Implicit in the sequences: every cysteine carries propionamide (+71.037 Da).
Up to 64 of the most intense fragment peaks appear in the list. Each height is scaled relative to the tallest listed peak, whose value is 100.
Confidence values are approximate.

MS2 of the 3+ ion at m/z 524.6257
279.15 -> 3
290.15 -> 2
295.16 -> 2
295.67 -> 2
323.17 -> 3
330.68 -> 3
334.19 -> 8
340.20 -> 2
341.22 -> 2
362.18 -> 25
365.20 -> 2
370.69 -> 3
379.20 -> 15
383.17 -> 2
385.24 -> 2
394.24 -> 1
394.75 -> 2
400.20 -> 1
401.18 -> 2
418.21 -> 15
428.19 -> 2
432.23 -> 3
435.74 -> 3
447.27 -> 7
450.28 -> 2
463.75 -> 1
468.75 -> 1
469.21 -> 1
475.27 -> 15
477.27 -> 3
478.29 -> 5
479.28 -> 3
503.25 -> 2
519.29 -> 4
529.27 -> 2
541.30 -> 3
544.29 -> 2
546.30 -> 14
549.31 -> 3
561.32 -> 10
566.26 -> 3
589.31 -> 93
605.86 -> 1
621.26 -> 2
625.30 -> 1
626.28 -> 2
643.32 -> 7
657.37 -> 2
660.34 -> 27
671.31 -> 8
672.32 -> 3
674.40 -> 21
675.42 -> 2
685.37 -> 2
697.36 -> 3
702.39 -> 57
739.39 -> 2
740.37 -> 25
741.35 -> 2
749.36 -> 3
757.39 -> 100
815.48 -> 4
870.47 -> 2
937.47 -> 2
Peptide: [Glu->pyro-Glu]-ELHINLIPNKQDR
Confidence: 75%
Peaks accounted for: 290.15 (y2), 418.21 (y3), 546.30 (y4), 660.34 (y5), 330.68 (y5++), 757.39 (y6), 379.20 (y6++), 870.47 (y7), 435.74 (y7++), 549.31 (y9++), 605.86 (y10++), 362.18 (b3), 475.27 (b4), 589.31 (b5), 295.16 (b5++), 702.39 (b6), 815.48 (b7), 400.20 (y3-H2O), 401.18 (y3-NH3), 529.27 (y4-NH3), 643.32 (y5-NH3), 739.39 (y6-H2O), 740.37 (y6-NH3), 370.69 (y6-NH3++), 685.37 (b6-NH3), 334.19 (a3), 447.27 (a4), 561.32 (a5), 674.40 (a6), 340.20 (internal PNK), 341.22 (internal INL)

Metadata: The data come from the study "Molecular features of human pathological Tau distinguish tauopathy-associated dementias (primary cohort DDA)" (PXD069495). The specimen is from Homo sapiens. Sample details: material: cerebral cortex; clinical group: Alzheimer disease; extract: sarkosyl-insoluble fraction. The protease used was trypsin. The peptides were measured on timsTOF Pro.